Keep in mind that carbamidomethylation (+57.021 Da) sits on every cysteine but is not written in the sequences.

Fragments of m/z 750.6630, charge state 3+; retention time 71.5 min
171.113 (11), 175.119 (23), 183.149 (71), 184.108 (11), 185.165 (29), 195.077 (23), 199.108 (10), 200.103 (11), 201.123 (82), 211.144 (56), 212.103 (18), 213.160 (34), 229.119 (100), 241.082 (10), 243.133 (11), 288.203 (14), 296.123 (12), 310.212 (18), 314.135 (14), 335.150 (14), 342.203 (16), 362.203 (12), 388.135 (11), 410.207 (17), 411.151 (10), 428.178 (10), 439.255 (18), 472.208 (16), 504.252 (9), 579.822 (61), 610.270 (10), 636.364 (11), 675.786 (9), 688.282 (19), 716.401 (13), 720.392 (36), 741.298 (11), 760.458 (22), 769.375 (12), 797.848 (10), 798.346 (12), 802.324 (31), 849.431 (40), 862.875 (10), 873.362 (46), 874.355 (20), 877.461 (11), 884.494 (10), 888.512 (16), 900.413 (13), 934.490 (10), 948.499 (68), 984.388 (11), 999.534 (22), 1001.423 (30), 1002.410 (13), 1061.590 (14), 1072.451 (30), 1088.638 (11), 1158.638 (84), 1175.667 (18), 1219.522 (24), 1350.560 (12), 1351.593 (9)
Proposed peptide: NPTDVELMMFAQANSEHCR
Confidence: 0.99
Alternatives: none in contention
Elemental formula: C92H144N28O32S3
Bonds covered: 14 of 18
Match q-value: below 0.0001
Source protein: Phosphoribosylformylglycinamidine synthase (purL, Q1D9V4)
Organism: Myxococcus xanthus
Observed mass: 2248.967 Da
Order not fixed by the main ion series: N1-P2, T3-D4, V5-E6, S15-E16
Peak labels:
* 175.119 = y1
* 184.108 = a2
* 195.077 = b2-17
* 212.103 = b2
* 296.123 = b3-17
* 314.135 = internal PTD
* 335.150 = y2
* 411.151 = b4-17
* 428.178 = b4
* 472.208 = y3
* 610.270 = y10^2
* 675.786 = y11^2
* 688.282 = y5
* 741.298 = y12^2
* 769.375 = b7
* 797.848 = y13^2
* 798.346 = y13^2+i
* 802.324 = y6
* 873.362 = y7
* 900.413 = b8
* 984.388 = y8-17
* 1001.423 = y8
* 1072.451 = y9
* 1219.522 = y10
* 1350.560 = y11
Likely interfering peptide: DILPIVEGSTINTK (2+, m/z 750.42): b2 229.119, b3 342.203, y3 362.203, b4 439.255, y7 720.392, y8 849.431, y9 948.499, y10 1061.590, y11 1158.638

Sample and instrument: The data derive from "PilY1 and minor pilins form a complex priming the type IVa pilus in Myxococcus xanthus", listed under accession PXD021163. The sample derives from Myxococcus xanthus DK 1622. Sample conditions: strain: DK1622 derivative. Digestion of the proteins employed trypsin. Instrument | Q Exactive.